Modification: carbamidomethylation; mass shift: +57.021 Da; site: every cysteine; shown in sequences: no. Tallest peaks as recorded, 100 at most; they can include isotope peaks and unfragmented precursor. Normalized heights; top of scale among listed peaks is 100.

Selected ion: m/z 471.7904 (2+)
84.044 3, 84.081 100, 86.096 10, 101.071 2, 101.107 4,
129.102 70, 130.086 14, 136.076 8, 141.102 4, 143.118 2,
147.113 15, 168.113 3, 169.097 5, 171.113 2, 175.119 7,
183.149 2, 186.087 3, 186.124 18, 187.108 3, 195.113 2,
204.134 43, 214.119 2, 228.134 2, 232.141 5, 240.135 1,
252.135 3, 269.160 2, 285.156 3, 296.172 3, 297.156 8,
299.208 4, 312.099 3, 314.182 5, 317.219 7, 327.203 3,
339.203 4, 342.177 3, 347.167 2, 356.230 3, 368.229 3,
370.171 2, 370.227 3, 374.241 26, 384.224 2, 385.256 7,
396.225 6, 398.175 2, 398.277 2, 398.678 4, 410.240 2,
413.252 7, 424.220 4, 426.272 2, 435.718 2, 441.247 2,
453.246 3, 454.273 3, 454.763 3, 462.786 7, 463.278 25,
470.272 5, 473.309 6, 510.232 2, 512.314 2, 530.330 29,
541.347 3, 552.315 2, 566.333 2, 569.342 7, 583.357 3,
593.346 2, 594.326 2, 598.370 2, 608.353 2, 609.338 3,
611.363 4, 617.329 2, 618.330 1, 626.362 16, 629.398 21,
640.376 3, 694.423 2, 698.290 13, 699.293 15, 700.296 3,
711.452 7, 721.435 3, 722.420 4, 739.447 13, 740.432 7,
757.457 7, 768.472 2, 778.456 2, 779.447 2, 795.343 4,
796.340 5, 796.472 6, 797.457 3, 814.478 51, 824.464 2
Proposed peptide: KGQVGVGLGK
ID confidence: 99%
Elemental formula: C41H75N13O12
Precursor mass error: +0.5 ppm
Bond coverage: 8 of 9
Protein's organism: Pisum sativum
Residues whose order the peaks leave open: G5-V6
Marked peaks: 84.04 is Imm-Q-NH3; 84.08 is Imm-K-NH3; 86.10 is Imm-L/I; 101.07 is Imm-Q; 101.11 is a1; 129.10 is y1-H2O; 130.09 is y1-NH3; 143.12 is internal-GL-CO; 147.11 is y1; 168.11 is b2-H2O; 169.10 is b2-NH3; 171.11 is internal-GL; 186.09 is internal-GQ; 186.12 is b2; 187.11 is y2-NH3; 204.13 is y2; 214.12 is internal-GVG; 228.13 is internal-QV; 285.16 is internal-GQV; 296.17 is b3-H2O; 297.16 is b3-NH3; 299.21 is y3-H2O; 314.18 is b3; 317.22 is y3; 327.20 is internal-GVGL; 342.18 is internal-GQVG; 356.23 is y4-H2O; 370.23 is b8++; 374.24 is y4; 384.22 is internal-QVGV; 385.26 is a4; 396.23 is b4-NH3; 413.25 is b4; 453.25 is b5-NH3; 462.79 is parent-H2O++; 463.28 is parent-NH3++; 530.33 is y6; 541.35 is a6; 552.32 is b6-NH3; 569.34 is b6; 598.37 is a7; 608.35 is b7-H2O; 609.34 is b7-NH3; 626.36 is b7; 629.40 is y7; 711.45 is a8; 721.44 is b8-H2O; 722.42 is b8-NH3; 739.45 is b8; 740.43 is y8-NH3; 757.46 is y8; 768.47 is a9; 778.46 is b9-H2O; 779.45 is b9-NH3; 796.47 is b9; 797.46 is y9-NH3; 814.48 is y9

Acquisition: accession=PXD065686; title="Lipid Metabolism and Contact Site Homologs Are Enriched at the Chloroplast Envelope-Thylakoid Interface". The sample was sourced from Lathyrus oleraceus. Sample details: material: chloroplast membrane fraction; extract: sucrose gradient membrane fraction, in-gel tryptic digest. For digestion, trypsin was used. Analysis was carried out on Orbitrap Eclipse.